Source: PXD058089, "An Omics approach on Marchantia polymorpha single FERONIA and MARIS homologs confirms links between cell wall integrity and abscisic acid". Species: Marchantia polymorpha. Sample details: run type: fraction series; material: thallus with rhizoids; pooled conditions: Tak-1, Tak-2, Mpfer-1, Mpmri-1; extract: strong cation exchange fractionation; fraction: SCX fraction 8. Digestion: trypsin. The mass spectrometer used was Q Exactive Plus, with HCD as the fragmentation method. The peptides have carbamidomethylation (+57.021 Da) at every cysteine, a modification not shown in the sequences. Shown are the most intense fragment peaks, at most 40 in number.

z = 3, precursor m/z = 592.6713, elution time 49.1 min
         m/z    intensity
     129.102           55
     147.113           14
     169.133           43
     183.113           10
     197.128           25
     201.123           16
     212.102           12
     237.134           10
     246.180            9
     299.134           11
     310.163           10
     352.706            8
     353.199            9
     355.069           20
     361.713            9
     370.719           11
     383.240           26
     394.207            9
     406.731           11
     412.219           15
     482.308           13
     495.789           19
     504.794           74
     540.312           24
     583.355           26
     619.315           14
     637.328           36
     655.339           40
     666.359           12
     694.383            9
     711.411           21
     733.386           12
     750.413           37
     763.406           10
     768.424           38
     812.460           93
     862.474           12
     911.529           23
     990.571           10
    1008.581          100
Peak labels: y1 +K at 147.113 | y2 +V at 246.180 | y3 +H at 383.240 | y4 +V at 482.308 | y5 +T at 583.355 | y6 +Q at 711.411 | y7 +T at 812.460 | y7 2+ at 406.731 | y8 +V at 911.529 | y9 +P at 1008.581 | y9 2+ at 504.794 | b6 at 655.339 | b7 +L at 768.424 | y1-H2O at 129.102 | y6-NH3 at 694.383 | y9-H2O at 990.571 | y9-H2O 2+ at 495.789 | b6-H2O at 637.328 | b7-H2O at 750.413 | a2 at 201.123 | internal-PV-CO at 169.133 | internal-PV at 197.128 | internal-PN at 212.102 | internal-VH at 237.134 | internal-PNS at 299.134 | internal-PNSL at 412.219
Suggested sequence: EVKPNSLPVTQTVHVK, 99%
Share of listed intensity explained: 82%
Cleavages seen: 10 of 15
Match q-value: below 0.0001
Order taken from the database: E1-S6